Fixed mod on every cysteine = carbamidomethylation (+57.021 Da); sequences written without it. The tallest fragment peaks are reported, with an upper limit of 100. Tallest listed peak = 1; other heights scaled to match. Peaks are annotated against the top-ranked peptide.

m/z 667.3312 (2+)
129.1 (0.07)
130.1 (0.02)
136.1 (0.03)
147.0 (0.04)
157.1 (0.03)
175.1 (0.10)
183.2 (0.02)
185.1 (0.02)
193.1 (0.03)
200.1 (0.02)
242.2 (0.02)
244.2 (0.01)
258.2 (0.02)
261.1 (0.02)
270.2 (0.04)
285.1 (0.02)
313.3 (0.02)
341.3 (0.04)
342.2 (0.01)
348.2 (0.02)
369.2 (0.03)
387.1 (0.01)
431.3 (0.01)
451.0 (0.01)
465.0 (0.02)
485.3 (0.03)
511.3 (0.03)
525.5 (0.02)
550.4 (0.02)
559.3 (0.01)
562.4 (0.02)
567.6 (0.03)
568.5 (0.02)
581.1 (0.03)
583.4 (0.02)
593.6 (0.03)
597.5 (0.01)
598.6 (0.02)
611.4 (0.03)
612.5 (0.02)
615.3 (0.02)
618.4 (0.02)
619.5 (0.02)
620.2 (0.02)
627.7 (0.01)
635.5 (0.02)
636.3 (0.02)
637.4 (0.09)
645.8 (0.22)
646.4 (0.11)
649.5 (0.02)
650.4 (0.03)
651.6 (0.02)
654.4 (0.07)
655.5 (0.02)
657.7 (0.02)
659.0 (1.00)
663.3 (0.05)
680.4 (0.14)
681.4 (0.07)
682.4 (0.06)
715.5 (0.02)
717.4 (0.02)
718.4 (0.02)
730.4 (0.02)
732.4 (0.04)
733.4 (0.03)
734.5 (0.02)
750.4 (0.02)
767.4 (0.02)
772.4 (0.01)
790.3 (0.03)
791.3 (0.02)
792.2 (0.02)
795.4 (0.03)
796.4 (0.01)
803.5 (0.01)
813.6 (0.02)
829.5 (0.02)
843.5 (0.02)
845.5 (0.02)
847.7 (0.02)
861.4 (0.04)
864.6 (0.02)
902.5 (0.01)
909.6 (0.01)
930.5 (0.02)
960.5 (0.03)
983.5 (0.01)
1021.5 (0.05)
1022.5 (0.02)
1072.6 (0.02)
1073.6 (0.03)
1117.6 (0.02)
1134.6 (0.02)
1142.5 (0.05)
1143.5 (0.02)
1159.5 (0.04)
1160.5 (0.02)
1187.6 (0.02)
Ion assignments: y1 +R at 175.1, y5 at 680.4, y6 +D at 795.4, y8 +PE at 1021.5, b1 +(carb)-R at 200.1, b2 +L at 313.3, b5 +PED at 654.4, b9 at 1159.5, y1-H2O at 157.1, y5-NH3 at 663.3, b5-NH3 at 637.4, b9-NH3 at 1142.5, immonium Y at 136.1, b5+i at 655.5, y5+i at 681.4, y6+i at 796.4, y8+i at 1022.5, b9-NH3+i at 1143.5, b9+i at 1160.5
First choice: (carb)-RLPEDLYNDR
Confidence: 0.90
Modifications: carbamylation on the N-terminus | Calculated mass: 1332.6422 Da | Matched intensity: 23% | Cleavages seen: 5 of 9 | Protein: Cytochrome b-c1 complex subunit 7 (Uqcrb, Q9D855) | Residues: 50-59 | Order not shown by the fragments: P3-E4, L6-D9

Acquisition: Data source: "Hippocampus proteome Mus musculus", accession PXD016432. Biological source: Mus musculus. The sample was digested using trypsin. How were the spectra acquired? On Orbitrap Fusion ETD, using HCD. Fragment masses are of low resolution, good to about 0.5 m/z.